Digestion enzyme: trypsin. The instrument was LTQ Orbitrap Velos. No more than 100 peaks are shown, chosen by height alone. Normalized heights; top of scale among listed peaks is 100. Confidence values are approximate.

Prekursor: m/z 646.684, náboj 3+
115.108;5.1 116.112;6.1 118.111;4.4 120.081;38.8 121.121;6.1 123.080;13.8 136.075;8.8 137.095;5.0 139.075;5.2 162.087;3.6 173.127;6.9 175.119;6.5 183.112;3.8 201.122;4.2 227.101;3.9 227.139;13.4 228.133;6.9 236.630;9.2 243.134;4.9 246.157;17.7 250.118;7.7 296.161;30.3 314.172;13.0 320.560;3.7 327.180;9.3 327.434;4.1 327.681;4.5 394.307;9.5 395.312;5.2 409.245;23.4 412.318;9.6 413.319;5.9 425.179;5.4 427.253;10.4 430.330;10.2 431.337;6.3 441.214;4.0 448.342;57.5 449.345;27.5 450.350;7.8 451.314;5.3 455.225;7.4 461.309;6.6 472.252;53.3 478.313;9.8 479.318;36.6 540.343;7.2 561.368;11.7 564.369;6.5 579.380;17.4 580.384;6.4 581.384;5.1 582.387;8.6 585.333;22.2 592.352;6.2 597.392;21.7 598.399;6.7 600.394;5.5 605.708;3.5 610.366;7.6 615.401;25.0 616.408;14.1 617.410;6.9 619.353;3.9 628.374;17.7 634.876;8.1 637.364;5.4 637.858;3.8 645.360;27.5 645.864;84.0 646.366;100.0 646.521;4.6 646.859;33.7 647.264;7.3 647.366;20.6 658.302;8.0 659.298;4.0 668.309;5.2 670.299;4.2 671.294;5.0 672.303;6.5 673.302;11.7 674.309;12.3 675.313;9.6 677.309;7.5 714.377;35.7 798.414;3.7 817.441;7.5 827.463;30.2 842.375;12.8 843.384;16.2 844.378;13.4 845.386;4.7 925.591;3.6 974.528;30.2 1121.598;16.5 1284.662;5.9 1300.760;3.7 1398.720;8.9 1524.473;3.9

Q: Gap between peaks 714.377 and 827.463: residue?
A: The interval measures 113.086 and matches leucine or isoleucine (L/I), residue mass 113.084.

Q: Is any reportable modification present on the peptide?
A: Modified: yes (acetylation on the N-terminus).

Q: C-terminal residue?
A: Arginine, R.

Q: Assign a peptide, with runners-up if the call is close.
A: [+42.0106]-ALSLINYFFLEIPEAR (0.99)

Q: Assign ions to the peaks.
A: {"115.108": "reporter ion", "116.112": "reporter ion", "118.111": "reporter ion", "121.121": "reporter ion", "136.075": "imm(Y)", "175.119": "y(1)", "227.139": "b(2)", "236.630": "y(4)(2+)", "246.157": "y(2)", "296.161": "b(3)-H2O", "314.172": "b(3)", "409.245": "b(4)-H2O", "425.179": "internal NYF", "427.253": "b(4)", "455.225": "y(4)-NH3", "472.252": "y(4)", "540.343": "b(5)", "585.333": "y(5)", "637.364": "b(6)-NH3", "714.377": "y(6)", "817.441": "b(7)", "827.463": "y(7)", "974.528": "y(8)", "1121.598": "y(9)", "1284.662": "y(10)", "1398.720": "y(11)"}